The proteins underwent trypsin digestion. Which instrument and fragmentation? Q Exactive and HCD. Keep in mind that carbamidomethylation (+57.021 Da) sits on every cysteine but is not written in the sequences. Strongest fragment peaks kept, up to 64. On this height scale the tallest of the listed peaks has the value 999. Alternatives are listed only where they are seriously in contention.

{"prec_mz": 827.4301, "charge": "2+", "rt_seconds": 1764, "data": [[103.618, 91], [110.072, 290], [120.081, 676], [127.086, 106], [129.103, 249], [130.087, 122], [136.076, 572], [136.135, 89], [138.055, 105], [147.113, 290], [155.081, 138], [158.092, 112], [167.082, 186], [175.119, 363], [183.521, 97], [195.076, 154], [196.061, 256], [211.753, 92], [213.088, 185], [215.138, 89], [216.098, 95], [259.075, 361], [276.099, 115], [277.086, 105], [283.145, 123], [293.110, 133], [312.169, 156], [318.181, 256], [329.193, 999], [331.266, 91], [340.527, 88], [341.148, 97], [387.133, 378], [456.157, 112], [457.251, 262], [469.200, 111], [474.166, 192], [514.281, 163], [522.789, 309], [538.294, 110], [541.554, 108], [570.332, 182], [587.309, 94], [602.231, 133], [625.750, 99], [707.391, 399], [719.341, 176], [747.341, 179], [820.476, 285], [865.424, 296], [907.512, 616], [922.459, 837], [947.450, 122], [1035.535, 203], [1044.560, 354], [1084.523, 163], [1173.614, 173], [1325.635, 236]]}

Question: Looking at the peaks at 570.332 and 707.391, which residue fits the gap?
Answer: Observed 137.059, residue mass 137.059, matched to histidine (H).

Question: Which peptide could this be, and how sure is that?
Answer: LGFYEHSLHLQPGR
Confidence: very strong, 99%

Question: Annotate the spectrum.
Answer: 175.119 [y1] | 329.193 [y3] | 457.251 [y4] | 570.332 [y5] | 707.391 [y6] | 820.476 [y7] | 907.512 [y8] | 1044.560 [y9] | 522.789 [y9^2] | 1173.614 [y10] | 587.309 [y10^2] | 318.181 [b3] | 747.341 [b6] | 947.450 [b8] | 1084.523 [b9] | 158.092 [y1-NH3] | 312.169 [y3-NH3] | 514.281 [y9-NH3^2] | 127.086 [int. PG-CO] | 155.081 [int. PG] | 293.110 [int. YE] | 110.072 [immonium H] | 120.081 [immonium F] | 136.076 [immonium Y]

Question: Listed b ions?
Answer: b3, b6, b8 and b9.